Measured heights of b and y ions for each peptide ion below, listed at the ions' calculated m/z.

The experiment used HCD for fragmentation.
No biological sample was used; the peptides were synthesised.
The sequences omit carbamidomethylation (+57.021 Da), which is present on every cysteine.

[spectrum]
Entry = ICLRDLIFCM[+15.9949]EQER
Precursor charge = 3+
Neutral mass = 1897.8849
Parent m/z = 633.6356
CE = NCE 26
m/e;height;assignment
175.119;70;y1
274.122;170;b2
304.162;60;y2
329.671;80;b5(2+)
354.653;40;y5(2+)
386.213;230;b6(2+)
387.206;50;b3
432.220;120;y3
434.668;350;y6(2+)
442.755;90;b7(2+)
508.202;649;y7(2+)
516.289;40;b8(2+)
561.263;230;y4
564.744;30;y8(2+)
596.304;20;b9(2+)
658.334;120;b5
708.298;400;y5
756.850;50;y11(2+)
771.418;739;b6
813.392;420;y12(2+)
868.329;619;y6
884.502;999;b7
893.408;440;y13(2+)
1015.397;599;y7
1031.571;300;b8
1128.481;30;y8
1191.601;30;b9

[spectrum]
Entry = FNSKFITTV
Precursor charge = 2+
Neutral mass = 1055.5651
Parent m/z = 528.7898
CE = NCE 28
m/e;height;assignment
118.086;300;y1
219.134;999;y2
262.119;340;b2
320.182;140;y3
477.246;70;b4
624.314;110;b5
737.398;240;b6
795.461;460;y7
838.446;360;b7
909.504;170;y8
939.493;190;b8

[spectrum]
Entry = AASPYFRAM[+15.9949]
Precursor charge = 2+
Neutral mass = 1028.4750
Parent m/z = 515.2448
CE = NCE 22
m/e;height;assignment
143.081;100;b2
166.053;60;y1
230.114;170;b3
327.166;10;b4
352.165;30;y5(2+)
393.191;40;y3
400.692;999;y6(2+)
444.208;799;y7(2+)
540.260;100;y4
637.298;30;b6
703.323;110;y5
800.376;410;y6
864.436;30;b8
887.408;120;y7

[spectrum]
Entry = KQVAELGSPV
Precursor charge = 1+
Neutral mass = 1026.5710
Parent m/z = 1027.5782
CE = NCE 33
m/e;height;assignment
215.139;500;y2
257.161;190;b2
302.171;80;y3
356.229;350;b3
359.193;30;y4
427.266;340;b4
472.277;40;y5
556.309;609;b5
601.319;20;y6
669.393;649;b6
672.356;30;y7
726.414;300;b7
771.425;20;y8
813.446;999;b8
910.499;40;b9

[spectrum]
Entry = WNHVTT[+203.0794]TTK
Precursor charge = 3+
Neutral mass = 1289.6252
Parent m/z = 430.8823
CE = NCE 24
m/e;height;assignment
147.113;689;y1
301.130;559;b2
349.208;240;y3
438.188;999;b3
537.257;220;b4
653.335;300;y4

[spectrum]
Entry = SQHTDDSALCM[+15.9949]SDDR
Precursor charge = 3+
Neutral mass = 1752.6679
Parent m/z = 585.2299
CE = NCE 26
m/e;height;assignment
175.119;60;y1
216.098;20;b2
290.146;170;y2
320.124;50;y5(2+)
353.157;40;b3
386.149;50;b7(2+)
400.139;579;y6(2+)
405.173;70;y3
421.667;120;b8(2+)
454.204;20;b4
456.681;380;y7(2+)
478.209;90;b9(2+)
492.205;400;y4
558.225;50;b10(2+)
569.231;30;b5
631.742;20;b11(2+)
639.240;569;y5
684.258;80;b6
769.796;20;y13(2+)
771.290;140;b7
799.271;999;y6
842.328;889;b8
912.355;200;y7
955.412;360;b9
1115.442;30;b10